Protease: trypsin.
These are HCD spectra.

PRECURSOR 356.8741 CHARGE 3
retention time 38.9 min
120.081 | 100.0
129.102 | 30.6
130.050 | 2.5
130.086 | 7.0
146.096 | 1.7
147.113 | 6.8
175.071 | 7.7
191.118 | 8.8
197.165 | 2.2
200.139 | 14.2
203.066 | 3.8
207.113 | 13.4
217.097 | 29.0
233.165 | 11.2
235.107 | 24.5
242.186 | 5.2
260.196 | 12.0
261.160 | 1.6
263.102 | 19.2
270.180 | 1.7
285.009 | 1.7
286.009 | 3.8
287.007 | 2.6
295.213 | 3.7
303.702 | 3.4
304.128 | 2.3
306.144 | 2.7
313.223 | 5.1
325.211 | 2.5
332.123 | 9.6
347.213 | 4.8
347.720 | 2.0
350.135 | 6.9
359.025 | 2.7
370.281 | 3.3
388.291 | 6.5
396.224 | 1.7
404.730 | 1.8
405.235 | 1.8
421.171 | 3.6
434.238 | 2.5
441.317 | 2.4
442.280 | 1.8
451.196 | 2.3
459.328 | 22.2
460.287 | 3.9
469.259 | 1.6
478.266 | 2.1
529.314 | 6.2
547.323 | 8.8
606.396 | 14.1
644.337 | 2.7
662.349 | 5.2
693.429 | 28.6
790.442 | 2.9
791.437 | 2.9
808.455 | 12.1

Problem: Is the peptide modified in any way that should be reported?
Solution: No, none to report.

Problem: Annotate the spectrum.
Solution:
147.113,y1 +K
260.196,y2 +L
388.291,y3 +K
459.328,y4 +A
606.396,y5 +F
303.702,y5^2+
693.429,y6 +S
347.213,y6^2+
808.455,y7 +D
404.730,y7^2+
478.266,y8^2+ +F
261.160,b2 +IF
129.102,y1-H2O
130.086,y1-NH3
242.186,y2-H2O
370.281,y3-H2O
441.317,y4-H2O
790.442,y7-H2O
469.259,y8-H2O^2+
233.165,a2
175.071,internal DS-CO
200.139,internal AK
203.066,internal DS
207.113,internal SF-CO
217.097,internal SF-H2O
235.107,internal SF
263.102,internal FD
306.144,internal SFA
313.223,internal AKL
332.123,internal FDS-H2O
350.135,internal FDS
421.171,internal DSFA
434.238,internal SFAK
460.287,internal FAKL
120.081,Imm-F
405.235,y7^2+ isotope

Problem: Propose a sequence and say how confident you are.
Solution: IFDSFAKLK
P(correct): 99%